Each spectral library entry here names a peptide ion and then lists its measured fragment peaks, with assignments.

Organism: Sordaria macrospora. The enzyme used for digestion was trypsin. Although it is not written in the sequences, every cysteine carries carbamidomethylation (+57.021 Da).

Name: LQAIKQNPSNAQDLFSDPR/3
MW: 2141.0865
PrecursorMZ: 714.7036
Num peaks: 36
175.12 6 y1
196.79 2
208.10 2
225.12 6 b2-17
242.15 20 b2
255.14 2 y2-17
272.17 100 y2
313.19 11 b3
315.13 1 AQD internal
398.28 2 a4
426.27 2 b4
474.23 2 y4
555.32 2
583.82 1
621.30 7 y5
664.40 1
682.42 1 b6
734.39 7 y6
740.38 1
796.46 6 b7
836.43 1
849.41 12 y7
853.46 2
859.41 2
951.49 1
960.44 1 y8-17
977.47 5 y8
1048.50 7 y9
1162.54 3 y10
1167.58 1
1168.57 2
1346.62 4 y12
1461.68 2
1629.77 1
1630.76 4
2198.02 1
Certainty: 99%

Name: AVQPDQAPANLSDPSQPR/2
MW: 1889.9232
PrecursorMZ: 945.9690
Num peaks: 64
143.12 11 a2
171.11 11 b2
213.09 4 PD internal
228.13 2 VQ internal
230.11 2
244.09 3 DQ internal
256.13 2
272.17 14 y2
283.14 2 PAN internal
299.17 11 b3
313.15 2 PSQ internal
323.13 2
341.14 24 QPD internal
343.12 3
384.19 3
394.17 2
395.16 2
396.22 2 b4
412.18 20 PDQA internal
424.18 2
452.18 7
483.22 3
506.19 2
523.21 12
540.24 2
567.29 2 y5-17
580.28 2 PDQAPA internal
582.29 4 y11-18^2+
584.31 87 y5
591.80 3
594.25 3
598.28 3 PANLSD internal
599.30 3
639.31 3 b6
682.34 2 y13-17^2+
692.33 4
694.32 3
699.34 5 y6
710.35 11 b7
786.37 14 y7
796.89 3 y15^2+
797.39 17
807.40 2 b8
851.91 2 y16-18^2+
852.41 12
861.41 2 b9-17
899.46 7 y8
992.44 2
1009.46 5
1013.50 7 y9
1084.53 4 y10
1119.51 3
1164.58 3
1181.59 100 y11
1252.63 19 y12
1363.66 4 y13-17
1380.69 5 y13
1381.69 5 y13 13C
1495.71 2 y14
1496.72 3 y14 13C
1575.77 2
1576.73 2
1592.76 22 y15
1593.77 40 y15 13C
Certainty: 99%

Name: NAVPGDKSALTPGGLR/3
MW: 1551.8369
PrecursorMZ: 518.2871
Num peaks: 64
113.07 3
127.09 3 PG-28 internal
129.10 23
141.07 11
155.08 6 PG internal
158.09 48 a2
169.06 2 b2-17
169.13 2
171.11 2 AV internal
175.12 8 y1
180.11 6
186.09 71 b2
187.14 2 LT-28 internal
212.10 2 PGG internal
215.14 2 LT internal
226.12 29
240.13 3
244.13 8 DK internal
250.12 2
250.15 12 y5^2+
257.16 5 a3
267.15 12 b3-18
268.13 21 b3-17
270.11 26 PGD internal
283.14 8
285.16 67 b3
287.13 3
301.15 4 GDK internal
325.19 2 AVPG internal
345.22 2 y3
380.19 5
395.24 5
398.20 29 PGDK internal
402.25 13 y4
411.22 2
439.27 2
449.21 10
467.22 2
482.27 9 y5-17
485.24 6 PGDKS internal
499.30 94 y5
528.27 2
538.26 2
556.26 9
600.35 40 y6
625.85 7 y13-18^2+
641.36 4
655.34 3
657.32 2
669.36 21
713.43 37 y7
752.39 8
770.41 25
784.47 46 y8
821.42 3
827.47 2
853.49 8 y9-18
871.50 100 y9
999.60 12 y10
1114.62 4 y11
1171.65 13 y12
1268.69 95 y13
1367.76 10 y14
1448.78 4
Certainty: 99%

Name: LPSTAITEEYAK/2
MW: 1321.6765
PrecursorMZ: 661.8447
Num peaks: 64
98.06 2
116.07 2
126.05 3
126.47 3
129.10 15 y1-18
130.09 4 y1-17
136.08 15 Imm-Y
147.11 13 y1
155.08 6
157.10 14 PS-28 internal
157.13 2 AI-28 internal
167.08 3 PS-18 internal
175.58 2
183.15 38 a2
185.09 22 PS internal
185.13 3 AI internal
187.11 17
207.11 4
211.14 26 b2
215.10 21
218.15 11 y2
242.11 7
268.13 16 PST-18 internal
268.16 4
280.16 3 b3-18
286.14 22 PST internal
298.18 9 b3
301.84 4
313.15 2
321.15 2
339.17 12
357.18 23 PSTA internal
360.14 4 TEE internal
381.21 19 y3
442.27 10 a5
470.26 16 b5
504.25 12 y9-18^2+
510.25 17 y4
523.20 4 TEEY internal
532.78 2
554.25 2
585.53 2
587.29 10
596.30 5 y11-18^2+
605.30 64 y11^2+
639.30 15 y5
652.84 4 precursor-18^2+
672.38 5
740.34 71 y6
773.43 17
797.40 3
829.38 4
853.43 69 y7
855.55 3
874.47 27
924.47 59 y8
992.46 3
1025.51 59 y9
1037.52 13
1094.52 15
1108.57 6
1112.55 100 y10
1122.51 3
1209.60 26 y11
Certainty: 99%

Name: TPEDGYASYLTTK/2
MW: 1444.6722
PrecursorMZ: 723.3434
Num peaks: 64
102.05 13 Imm-E
126.47 4
126.48 3
129.10 16 y1-18
130.09 10 y1-17
136.08 25 Imm-Y
147.11 21 y1
153.10 5
155.08 3
171.11 54 a2
175.12 3
185.09 3
186.12 4
199.11 68 b2
227.10 30 PE internal
230.15 4 y2-18
248.16 27 y2
310.14 12 b3-18
328.15 15 b3
342.13 38 PED internal
349.21 45 y3
399.15 8 PEDG internal
407.15 3 DGYA internal
419.15 4
443.18 20 b4
462.29 19 y4
482.19 3 b5-18
500.20 3 b5
534.22 14
562.22 7 PEDGY internal
605.24 4
625.35 16 y5
633.55 3
635.26 9 a6
645.25 3 b6-18
659.34 6
663.26 3 b6
663.81 12 y12-18^2+
672.82 40 y12^2+
675.30 4
712.39 40 y6
714.33 3 precursor-18^2+
734.30 3 b7
765.41 3 y7-18
783.42 75 y7
786.30 4
821.32 4 b8
883.32 4
938.39 3
946.49 24 y8
954.42 5
966.38 3 b9-18
984.38 4
985.49 5 y9-18
996.44 3
1003.51 66 y9
1079.46 6 b10-18
1097.46 8
1100.52 4 y10-18
1118.53 100 y10
1209.24 4
1229.56 17 y11-18
1247.59 67 y11
1344.64 8 y12
Certainty: 99%

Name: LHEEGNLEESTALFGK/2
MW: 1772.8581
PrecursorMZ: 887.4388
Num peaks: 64
129.10 13 y1-18
130.09 4 y1-17
136.08 2
147.11 10 y1
166.06 16
175.12 4
178.13 3
186.12 5 y2-18
204.13 25 y2
223.15 21 a2
234.12 22
251.15 100 b2
267.11 8 HE internal
301.79 3
351.20 38 y3
362.18 2 b3-18
380.19 44 b3
464.29 15 y4
509.23 12 b4
535.32 8 y5
602.76 3
636.37 3 y6
638.28 3
680.30 13 b6
723.40 12 y7
742.93 4
765.40 3
766.39 3
793.38 13 b7
822.39 4 y15-17^2+
830.90 3 y15^2+
831.39 30
836.39 5
852.44 9 y8
870.42 4
922.42 8 b8
981.48 10 y9
982.49 14
1025.42 2
1051.46 4 b9
1052.46 4 b9 13C
1063.54 2
1084.49 2
1094.57 5 y10
1120.51 3
1121.49 3 b10-17
1139.51 3
1208.59 3
1209.60 10
1220.64 3
1265.64 22 y12
1293.55 6 b12-17
1310.62 3
1311.59 17
1394.66 8 y13
1395.68 33
1396.66 3
1424.67 13
1458.65 3
1506.72 13
1523.70 12 y14
1524.73 68
1571.73 10
1756.84 24
Certainty: 99%